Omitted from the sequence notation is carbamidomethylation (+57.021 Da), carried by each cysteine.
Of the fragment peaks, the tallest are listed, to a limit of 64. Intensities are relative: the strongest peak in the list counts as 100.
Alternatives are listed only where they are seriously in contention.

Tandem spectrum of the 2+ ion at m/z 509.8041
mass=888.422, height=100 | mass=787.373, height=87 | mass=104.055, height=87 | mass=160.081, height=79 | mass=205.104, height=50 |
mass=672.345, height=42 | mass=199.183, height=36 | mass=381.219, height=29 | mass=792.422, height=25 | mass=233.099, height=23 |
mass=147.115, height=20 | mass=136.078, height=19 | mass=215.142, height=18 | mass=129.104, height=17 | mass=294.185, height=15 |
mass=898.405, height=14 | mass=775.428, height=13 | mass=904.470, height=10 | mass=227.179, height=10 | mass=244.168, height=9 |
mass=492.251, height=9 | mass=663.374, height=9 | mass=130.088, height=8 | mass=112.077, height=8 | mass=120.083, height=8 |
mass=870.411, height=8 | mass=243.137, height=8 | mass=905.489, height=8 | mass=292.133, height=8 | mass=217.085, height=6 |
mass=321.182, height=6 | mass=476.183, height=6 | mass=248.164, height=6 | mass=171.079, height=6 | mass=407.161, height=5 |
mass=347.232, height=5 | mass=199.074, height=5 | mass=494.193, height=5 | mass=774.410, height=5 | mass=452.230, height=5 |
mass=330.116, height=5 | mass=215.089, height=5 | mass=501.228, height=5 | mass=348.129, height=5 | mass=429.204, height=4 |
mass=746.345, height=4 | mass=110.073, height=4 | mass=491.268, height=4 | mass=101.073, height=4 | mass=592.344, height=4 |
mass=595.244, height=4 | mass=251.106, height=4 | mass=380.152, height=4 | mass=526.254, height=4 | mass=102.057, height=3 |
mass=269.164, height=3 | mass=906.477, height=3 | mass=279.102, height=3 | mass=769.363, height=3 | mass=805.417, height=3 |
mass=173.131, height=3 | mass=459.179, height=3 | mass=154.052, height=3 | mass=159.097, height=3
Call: LIEAGTISSK
Match confidence: fairly high, 90%
Intensity explained: 16% | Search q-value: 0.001 | Protein: Aspartyl/glutamyl-tRNA(Asn/Gln) amidotransferase subunit B (gatB, A0A1D2LXJ6) | Location: 376-385 | Neutral mass: 1017.594 Da | Order not shown by the fragments: G5-I7
Ions assigned:
199.183: a2
792.422: y8
147.115: y1
129.104: y1-H2O
227.179: b2
663.374: y7
130.088: y1-NH3
321.182: y3
774.410: y8-H2O
592.344: y6
102.057: imm E
Likely interfering peptide: MTDYQSFK [z=2] - b2 233.099, y2 294.185, b3 348.129, y3 381.219, y5 672.345, y6 787.373, y7 888.422

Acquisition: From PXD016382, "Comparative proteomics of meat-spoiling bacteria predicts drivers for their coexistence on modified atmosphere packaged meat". Sample conditions: material: bacterial cells; medium: meat simulation medium; time: exponential growth phase. The proteins had been digested by trypsin. The spectra come from Q Exactive HF-X, and fragmentation was by HCD.